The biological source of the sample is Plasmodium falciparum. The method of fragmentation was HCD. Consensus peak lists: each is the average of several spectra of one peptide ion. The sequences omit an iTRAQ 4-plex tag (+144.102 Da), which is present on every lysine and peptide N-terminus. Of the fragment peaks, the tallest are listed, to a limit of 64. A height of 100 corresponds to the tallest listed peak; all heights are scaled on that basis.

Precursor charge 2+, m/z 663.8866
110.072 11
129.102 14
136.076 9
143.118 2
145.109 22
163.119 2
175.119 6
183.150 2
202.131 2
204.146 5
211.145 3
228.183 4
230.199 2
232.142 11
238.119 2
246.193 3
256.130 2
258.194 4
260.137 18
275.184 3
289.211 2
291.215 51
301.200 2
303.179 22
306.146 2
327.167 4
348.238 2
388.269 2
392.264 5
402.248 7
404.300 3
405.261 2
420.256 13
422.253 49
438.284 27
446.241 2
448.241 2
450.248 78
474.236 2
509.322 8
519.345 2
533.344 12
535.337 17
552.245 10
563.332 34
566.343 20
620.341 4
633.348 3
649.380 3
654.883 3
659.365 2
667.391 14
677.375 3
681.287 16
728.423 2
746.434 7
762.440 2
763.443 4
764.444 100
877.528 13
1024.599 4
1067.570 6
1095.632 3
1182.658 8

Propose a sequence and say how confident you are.
SAFLPTGAFK (0.99)

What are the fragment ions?
y6 at 764.444; b3 at 450.248; y1 at 291.215; a3 at 422.253; b4 at 563.332; y2 at 438.284; cleaved tag at 145.109; b2 at 303.179; y4 at 566.343; a4 at 535.337; y5 at 667.391; y7 at 877.528; b1 at 232.142; y3 at 509.322; y6-H2O at 746.434; a1 at 204.146; internal-PTGA at 327.167; y8 at 1024.599; a2 at 275.184; internal-LP at 211.145; y9 at 1095.632; y5-H2O at 649.380; precursor-H2O 2+ at 654.883; internal-PTG at 256.130; internal-PTGAF at 474.236; internal-LP-CO at 183.150; internal-PTG-H2O at 238.119

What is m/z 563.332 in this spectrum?
The peak at m/z 563.332 belongs to b4, i.e. the first 4 residues (SAFL), charge 1+.

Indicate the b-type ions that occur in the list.
b1, b2, b3 and b4.

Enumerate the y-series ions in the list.
y1, y2, y3, y4, y5, y6, y7, y8 and y9.